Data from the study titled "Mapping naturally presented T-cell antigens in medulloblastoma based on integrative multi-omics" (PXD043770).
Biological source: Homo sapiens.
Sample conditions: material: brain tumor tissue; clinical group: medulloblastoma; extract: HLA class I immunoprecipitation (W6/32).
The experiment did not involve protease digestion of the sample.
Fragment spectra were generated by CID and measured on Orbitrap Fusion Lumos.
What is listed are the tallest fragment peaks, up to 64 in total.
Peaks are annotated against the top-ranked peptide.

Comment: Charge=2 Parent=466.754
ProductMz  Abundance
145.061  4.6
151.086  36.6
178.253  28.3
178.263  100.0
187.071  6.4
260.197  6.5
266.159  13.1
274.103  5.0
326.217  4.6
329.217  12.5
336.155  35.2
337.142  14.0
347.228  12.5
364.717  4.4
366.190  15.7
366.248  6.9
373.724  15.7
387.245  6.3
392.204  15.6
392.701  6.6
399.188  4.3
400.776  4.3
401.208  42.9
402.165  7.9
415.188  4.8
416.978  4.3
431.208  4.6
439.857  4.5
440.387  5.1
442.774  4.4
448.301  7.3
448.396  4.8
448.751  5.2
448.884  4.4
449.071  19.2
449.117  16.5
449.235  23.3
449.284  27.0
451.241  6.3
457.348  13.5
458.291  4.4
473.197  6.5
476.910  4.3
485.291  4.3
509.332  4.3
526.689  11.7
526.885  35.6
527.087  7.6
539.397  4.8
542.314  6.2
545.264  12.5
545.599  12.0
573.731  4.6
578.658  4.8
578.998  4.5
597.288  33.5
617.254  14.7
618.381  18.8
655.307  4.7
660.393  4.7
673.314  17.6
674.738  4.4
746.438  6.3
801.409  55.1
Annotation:
* 187.071 = b2
* 260.197 = y2
* 329.217 = y3-H2O
* 347.228 = y3
* 364.717 = y7-H2O++
* 373.724 = y7++
* 392.204 = b8-H2O++
* 401.208 = b8++
* 473.197 = b5
* 618.381 = y6
* 655.307 = b7-H2O
* 673.314 = b7
* 746.438 = y7
* 801.409 = b8
Sequence: DAQGTLSKI
ID confidence: secure
Modifications: none; Formula: C39H69N11O15; Monoisotopic mass: 931.4975 Da; Protein match: Myelin basic protein (MBP, P02686); Taxon: Homo sapiens; Residues whose order the peaks leave open: D1-A2, G4-T5